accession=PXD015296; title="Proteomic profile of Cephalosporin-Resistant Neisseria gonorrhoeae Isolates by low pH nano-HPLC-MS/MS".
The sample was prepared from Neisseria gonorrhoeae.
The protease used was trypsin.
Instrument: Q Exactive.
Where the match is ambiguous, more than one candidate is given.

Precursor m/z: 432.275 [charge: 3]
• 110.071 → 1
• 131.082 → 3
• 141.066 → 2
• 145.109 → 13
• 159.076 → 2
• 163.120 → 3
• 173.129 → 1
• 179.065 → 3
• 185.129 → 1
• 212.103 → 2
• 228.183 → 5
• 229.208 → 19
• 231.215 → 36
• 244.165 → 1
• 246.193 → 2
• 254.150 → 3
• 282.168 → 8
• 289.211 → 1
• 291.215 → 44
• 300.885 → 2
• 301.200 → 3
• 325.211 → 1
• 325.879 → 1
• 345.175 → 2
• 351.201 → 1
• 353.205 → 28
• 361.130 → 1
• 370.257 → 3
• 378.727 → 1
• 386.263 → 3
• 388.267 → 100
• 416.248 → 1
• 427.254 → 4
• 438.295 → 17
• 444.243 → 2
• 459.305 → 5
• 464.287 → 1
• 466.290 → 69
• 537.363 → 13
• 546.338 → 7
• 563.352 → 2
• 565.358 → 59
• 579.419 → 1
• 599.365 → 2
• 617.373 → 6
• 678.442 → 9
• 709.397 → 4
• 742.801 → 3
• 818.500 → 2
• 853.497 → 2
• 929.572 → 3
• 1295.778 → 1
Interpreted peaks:
291.22,y1
388.27,y2
459.31,y3
546.34,y4
617.37,y5
282.17,b1
353.21,b2
466.29,b3
565.36,b4
678.44,b5
370.26,y2-H2O
599.37,y5-H2O
818.50,b7-H2O
325.21,a2
438.30,a3
537.36,a4
131.08,internal AS-CO
141.07,internal AS-H2O
159.08,internal AS
185.13,internal AL
110.07,immonium H
145.11,cleaved tag
Sequence: (itraq4)-HALVIASAPK(itraq4), confident
Chemical formula: C54[13C]6H103N15[15N]2O14
Intensity explained: 77%
Cleavages seen: 9 of 9